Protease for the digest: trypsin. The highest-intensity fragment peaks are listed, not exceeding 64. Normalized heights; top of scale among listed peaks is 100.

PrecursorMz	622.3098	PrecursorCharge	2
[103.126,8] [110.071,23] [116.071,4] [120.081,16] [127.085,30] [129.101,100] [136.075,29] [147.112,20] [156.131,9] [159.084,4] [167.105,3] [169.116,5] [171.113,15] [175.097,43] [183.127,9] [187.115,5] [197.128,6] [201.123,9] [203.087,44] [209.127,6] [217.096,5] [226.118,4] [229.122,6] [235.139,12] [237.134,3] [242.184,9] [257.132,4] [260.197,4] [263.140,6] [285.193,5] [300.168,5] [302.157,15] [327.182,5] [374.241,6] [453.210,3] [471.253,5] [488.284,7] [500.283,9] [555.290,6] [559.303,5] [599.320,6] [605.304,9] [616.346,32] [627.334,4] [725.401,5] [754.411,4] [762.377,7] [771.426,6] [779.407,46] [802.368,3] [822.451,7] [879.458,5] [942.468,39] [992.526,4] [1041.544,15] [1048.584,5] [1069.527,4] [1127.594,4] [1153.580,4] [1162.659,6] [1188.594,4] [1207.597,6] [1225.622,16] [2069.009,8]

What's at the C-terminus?
Lysine, symbol K.

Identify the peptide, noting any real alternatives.
AMVYYGANNLK
Probability correct: 0.99

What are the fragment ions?
* 129.101 = y1-H2O
* 136.075 = immonium Y
* 147.112 = y1
* 203.087 = b2
* 260.197 = y2
* 302.157 = b3
* 374.241 = y3
* 471.253 = y4-NH3
* 488.284 = y4
* 599.320 = y6-NH3
* 616.346 = y6
* 762.377 = y7-NH3
* 779.407 = y7
* 942.468 = y8
* 1041.544 = y9